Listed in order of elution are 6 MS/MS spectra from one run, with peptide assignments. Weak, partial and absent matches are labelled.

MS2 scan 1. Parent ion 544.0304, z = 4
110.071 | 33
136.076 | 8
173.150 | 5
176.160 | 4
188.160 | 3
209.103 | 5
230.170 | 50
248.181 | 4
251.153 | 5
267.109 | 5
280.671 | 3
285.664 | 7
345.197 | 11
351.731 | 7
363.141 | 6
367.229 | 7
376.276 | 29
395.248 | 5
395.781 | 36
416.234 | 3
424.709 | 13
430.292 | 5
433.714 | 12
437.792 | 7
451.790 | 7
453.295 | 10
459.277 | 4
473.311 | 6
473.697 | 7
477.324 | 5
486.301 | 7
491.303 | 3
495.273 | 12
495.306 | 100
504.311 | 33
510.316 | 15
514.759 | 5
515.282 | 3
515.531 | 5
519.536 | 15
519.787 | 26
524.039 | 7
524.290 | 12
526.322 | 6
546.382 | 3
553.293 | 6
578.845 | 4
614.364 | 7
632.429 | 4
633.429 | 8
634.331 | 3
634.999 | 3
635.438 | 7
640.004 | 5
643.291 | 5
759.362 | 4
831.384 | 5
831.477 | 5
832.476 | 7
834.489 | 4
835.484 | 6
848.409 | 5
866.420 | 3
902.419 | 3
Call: (+229.16)-DRS(+79.97)YDAHNN(+0.98)GK(+229.16)K(+229.16) (40%)
Assignments:
mz,ion
110.07,imm. H
136.08,imm. Y
230.17,intact tag
251.15,b2²⁺
285.66,b3-H3PO4²⁺
345.20,b1
376.28,y1
395.78,y3²⁺
424.71,b5-H3PO4²⁺
453.30,y4²⁺
473.70,b5²⁺
510.32,y5²⁺
519.54,parent-H3PO4⁴⁺
519.79,parent-H3PO4⁴⁺ iso1
578.85,y6²⁺
614.36,y7²⁺
643.29,b9-H3PO4²⁺
848.41,b5-H3PO4

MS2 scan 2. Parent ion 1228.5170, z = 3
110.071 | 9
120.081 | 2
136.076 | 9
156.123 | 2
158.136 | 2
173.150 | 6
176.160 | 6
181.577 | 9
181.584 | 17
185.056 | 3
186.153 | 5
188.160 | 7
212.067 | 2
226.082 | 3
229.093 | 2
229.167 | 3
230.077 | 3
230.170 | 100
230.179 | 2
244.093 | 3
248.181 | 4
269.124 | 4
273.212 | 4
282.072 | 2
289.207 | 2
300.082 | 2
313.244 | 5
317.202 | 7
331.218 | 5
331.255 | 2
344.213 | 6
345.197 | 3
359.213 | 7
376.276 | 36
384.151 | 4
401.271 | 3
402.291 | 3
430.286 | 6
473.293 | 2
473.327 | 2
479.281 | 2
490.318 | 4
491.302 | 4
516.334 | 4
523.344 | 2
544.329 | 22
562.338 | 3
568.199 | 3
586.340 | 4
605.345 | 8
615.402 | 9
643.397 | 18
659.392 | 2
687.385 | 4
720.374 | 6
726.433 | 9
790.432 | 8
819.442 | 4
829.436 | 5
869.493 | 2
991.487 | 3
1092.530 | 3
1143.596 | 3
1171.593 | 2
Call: (+229.16)-SLNVM(+15.99)PTC(+57.02)SMPGNDS(+79.97)DSNDNETGDVDNDK(+229.16) with an M+1 precursor (20%); alternatively (+229.16)-SLNVM(+15.99)PTC(+57.02)SMPGNDSDS(+79.97)NDNETGDVDNDK(+229.16) with an M+1 precursor (20%); alternatively (+229.16)-SLNVM(+15.99)PT(+79.97)C(+57.02)SMPGNDSDSNDNETGDVDNDK(+229.16) with an M+1 precursor (20%); alternatively (+229.16)-SLNVM(+15.99)PTC(+57.02)S(+79.97)MPGNDSDSNDNETGDVDNDK(+229.16) with an M+1 precursor (20%)
The peaks do not settle the modification site.
Assignments for the leading candidate:
mz,ion
230.17,intact tag
269.12,internal PGN
289.21,a1
317.20,b1
376.28,y1
384.15,internal PGND
402.29,a2
430.29,b2
473.29,y2-H2O
491.30,y2
516.33,a3
544.33,b3
605.35,y3
615.40,a4
643.40,b4
720.37,y4
726.43,b5-CH4SO
790.43,b5
819.44,y5
991.49,y7
1092.53,y8
1171.59,b9-CH4SO

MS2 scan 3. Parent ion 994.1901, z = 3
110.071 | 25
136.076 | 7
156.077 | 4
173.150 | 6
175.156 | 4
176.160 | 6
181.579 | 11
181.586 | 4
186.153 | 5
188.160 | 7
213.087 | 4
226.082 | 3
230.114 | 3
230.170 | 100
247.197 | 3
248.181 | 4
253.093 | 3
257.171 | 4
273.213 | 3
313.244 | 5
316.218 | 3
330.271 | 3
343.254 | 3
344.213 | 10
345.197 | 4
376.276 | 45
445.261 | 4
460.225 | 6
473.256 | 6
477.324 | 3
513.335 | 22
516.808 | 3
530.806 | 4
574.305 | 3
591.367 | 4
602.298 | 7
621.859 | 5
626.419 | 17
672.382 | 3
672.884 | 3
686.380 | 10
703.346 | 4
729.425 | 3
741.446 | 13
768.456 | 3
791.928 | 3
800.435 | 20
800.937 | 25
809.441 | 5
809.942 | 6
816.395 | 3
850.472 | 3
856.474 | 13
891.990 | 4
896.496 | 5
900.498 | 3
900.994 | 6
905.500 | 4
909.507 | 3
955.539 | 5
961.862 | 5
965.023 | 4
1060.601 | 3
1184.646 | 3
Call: (+229.16)-NEETK(+229.16)LSEIDVT(+79.97)QVN(+0.98)DIHK(+229.16) (75%); alternatively (+229.16)-NEETK(+229.16)LS(+79.97)EIDVTQVNDIHK(+229.16) with an M+1 precursor (15%)
Assignments for the leading candidate:
mz,ion
110.07,imm. H
230.17,intact tag
257.17,y2²⁺
316.22,a1
344.21,b1
376.28,y1
445.26,a2
473.26,b2
513.34,y2
530.81,b5²⁺
574.31,a3
602.30,b3
621.86,b7-H2O²⁺
626.42,y3
686.38,b8-H2O²⁺
703.35,b4
741.45,y4
800.44,b10-H2O²⁺
800.94,b10-H2O²⁺ iso1
809.44,b10²⁺
809.94,b10²⁺ iso1
856.47,y5
900.50,b12-H3PO4²⁺
900.99,b12-H3PO4²⁺ iso1
955.54,y6
1060.60,b5

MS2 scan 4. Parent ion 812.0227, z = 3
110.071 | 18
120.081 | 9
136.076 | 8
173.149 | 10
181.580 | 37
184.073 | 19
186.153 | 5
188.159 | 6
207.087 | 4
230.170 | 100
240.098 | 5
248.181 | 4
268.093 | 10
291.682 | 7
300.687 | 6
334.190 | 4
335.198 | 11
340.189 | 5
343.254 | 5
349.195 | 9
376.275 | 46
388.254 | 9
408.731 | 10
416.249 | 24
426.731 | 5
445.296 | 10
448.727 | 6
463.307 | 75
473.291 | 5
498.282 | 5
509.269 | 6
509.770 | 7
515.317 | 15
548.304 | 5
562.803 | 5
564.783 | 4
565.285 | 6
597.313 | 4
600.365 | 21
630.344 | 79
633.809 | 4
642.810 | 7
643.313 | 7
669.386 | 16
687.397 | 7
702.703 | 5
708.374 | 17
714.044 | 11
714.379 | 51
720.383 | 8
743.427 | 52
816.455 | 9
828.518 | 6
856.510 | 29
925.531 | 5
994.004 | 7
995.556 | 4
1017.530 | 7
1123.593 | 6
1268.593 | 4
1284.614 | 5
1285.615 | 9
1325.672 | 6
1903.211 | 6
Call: (+229.16)-WVDLLS(+79.97)S(+79.97)ESNFS(+79.97)HSK(+229.16) (95%)
Modifications: a TMT 6/10/11-plex tag on the N-terminus, phosphorylation on S6, phosphorylation on S7, phosphorylation on S12 and a TMT 6/10/11-plex tag on K15; Matched intensity: 63%; Order taken from the database: S6-S12
Assignments:
mz,ion
110.07,imm. H
120.08,imm. F
230.17,intact tag
291.68,y3-H2O²⁺
300.69,y3²⁺
335.20,y4-H3PO4²⁺
376.28,y1
388.25,a1
408.73,y5-H3PO4²⁺
416.25,b1
445.30,y2-H2O
463.31,y2
509.27,y7-H3PO4²⁺
509.77,y7-H3PO4²⁺ iso1
515.32,b2
600.37,y3
630.34,b3
669.39,y4-H3PO4
743.43,b4
816.46,y5-H3PO4
828.52,a5
856.51,b5
925.53,b6-H3PO4
1017.53,y7-H3PO4

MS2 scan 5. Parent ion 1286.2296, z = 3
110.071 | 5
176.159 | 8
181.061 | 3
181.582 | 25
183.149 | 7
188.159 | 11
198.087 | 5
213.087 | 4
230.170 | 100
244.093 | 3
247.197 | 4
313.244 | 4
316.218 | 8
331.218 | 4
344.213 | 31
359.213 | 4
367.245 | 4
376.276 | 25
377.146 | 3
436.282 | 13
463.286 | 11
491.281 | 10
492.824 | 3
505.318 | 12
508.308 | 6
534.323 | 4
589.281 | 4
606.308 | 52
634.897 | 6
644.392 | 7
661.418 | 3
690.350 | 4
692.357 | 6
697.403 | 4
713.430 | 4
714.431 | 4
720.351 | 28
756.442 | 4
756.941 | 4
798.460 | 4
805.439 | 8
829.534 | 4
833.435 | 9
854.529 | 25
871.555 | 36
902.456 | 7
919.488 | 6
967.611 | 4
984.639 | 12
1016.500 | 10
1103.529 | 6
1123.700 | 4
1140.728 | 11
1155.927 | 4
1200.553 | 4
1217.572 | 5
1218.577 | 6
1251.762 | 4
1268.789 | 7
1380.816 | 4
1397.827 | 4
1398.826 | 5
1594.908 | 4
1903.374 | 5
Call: (+229.16)-NFDNLS(+79.97)NSNS(+79.97)QIT(+79.97)EMT(+79.97)NEQGVIPLREK(+229.16) (75%); alternatively (+229.16)-NFDNLSNS(+79.97)NS(+79.97)QIT(+79.97)EMT(+79.97)NEQGVIPLREK(+229.16) (15%)
The peaks do not settle the modification site.
Assignments for the leading candidate:
mz,ion
230.17,intact tag
244.09,internal NE
316.22,a1
344.21,b1
367.25,internal PLR
376.28,y1
377.15,internal FDN
436.28,y5²⁺
463.29,a2
491.28,b2
492.82,y6²⁺
505.32,y2
589.28,b3-NH3
606.31,b3
634.90,y9²⁺
644.39,y3-NH3
661.42,y3
692.36,a4
720.35,b4
756.44,y11²⁺
756.94,y11²⁺ iso1
805.44,a5
833.44,b5
854.53,y5-NH3
871.56,y5
902.46,b6-H3PO4
967.61,y6-NH3
984.64,y6
1016.50,b7-H3PO4
1103.53,b8-H3PO4
1123.70,y8-NH3
1140.73,y8
1217.57,b9-H3PO4
1218.58,b9-H3PO4 iso1
1251.76,y9-NH3
1268.79,y9
1380.82,y10-NH3
1397.83,y10
1398.83,y10 iso1
1594.91,y12-H3PO4

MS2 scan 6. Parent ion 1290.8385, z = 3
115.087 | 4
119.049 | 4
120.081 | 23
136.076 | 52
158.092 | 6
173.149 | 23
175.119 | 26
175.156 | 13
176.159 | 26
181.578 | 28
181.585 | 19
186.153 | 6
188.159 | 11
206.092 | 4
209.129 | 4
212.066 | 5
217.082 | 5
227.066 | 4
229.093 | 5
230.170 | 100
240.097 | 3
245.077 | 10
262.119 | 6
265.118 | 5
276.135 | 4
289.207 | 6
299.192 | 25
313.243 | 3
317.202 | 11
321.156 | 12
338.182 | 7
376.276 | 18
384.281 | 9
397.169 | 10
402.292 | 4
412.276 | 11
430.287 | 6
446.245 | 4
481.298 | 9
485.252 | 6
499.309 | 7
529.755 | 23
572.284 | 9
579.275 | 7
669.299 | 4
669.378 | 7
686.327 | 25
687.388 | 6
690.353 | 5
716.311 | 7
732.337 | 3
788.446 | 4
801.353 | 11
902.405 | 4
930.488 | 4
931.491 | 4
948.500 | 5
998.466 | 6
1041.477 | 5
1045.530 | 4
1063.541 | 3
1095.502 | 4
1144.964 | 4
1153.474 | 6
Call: (+229.16)-SLS(+79.97)STFNNIDEY(+79.97)YY(+79.97)SADEEDTRDNSFYR (15%); alternatively (+229.16)-SLS(+79.97)STFNNIDEY(+79.97)Y(+79.97)YSADEEDTRDNSFYR (15%); alternatively (+229.16)-SLS(+79.97)STFNNIDEYY(+79.97)Y(+79.97)SADEEDTRDNSFYR (15%); alternatively (+229.16)-S(+79.97)LSSTFNNIDEY(+79.97)YY(+79.97)SADEEDTRDNSFYR (10%)
The peaks do not settle the modification site.
Assignments for the leading candidate:
mz,ion
120.08,imm. F
136.08,imm. Y
158.09,y1-NH3
175.12,y1
230.17,intact tag
289.21,a1
317.20,b1
321.16,y2-NH3
338.18,y2
402.29,a2
412.28,b2-H2O
430.29,b2
485.25,y3
499.31,b3-H3PO4
529.76,y8²⁺
572.28,y4
579.28,b3-H2O
669.30,y5-NH3
686.33,y5
687.39,b5-H3PO4
716.31,y11²⁺
801.35,y6
948.50,b7-H3PO4
1041.48,y8-NH3

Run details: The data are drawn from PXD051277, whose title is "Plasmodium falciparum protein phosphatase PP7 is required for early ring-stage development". The biological material was derived from Plasmodium falciparum 3D7. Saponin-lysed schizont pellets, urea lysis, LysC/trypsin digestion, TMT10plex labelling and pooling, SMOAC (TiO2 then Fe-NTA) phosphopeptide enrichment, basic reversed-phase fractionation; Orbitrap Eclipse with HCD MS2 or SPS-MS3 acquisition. Recorded for this sample: strain: 3D7 DiCre PP7-HA:loxP; material: schizonts (saponin-lysed parasite pellet); medium: RPMI 1640 with Albumax II in human erythrocytes; extract: SMOAC phosphopeptide enrichment, basic reversed-phase fractionation; tmt channels: vehicle (DMSO) vs rapamycin-induced PP7 disruption, 5 each; fraction: fraction 4. Protein digestion was performed with trypsin. Instrument and fragmentation method: Orbitrap Eclipse, HCD.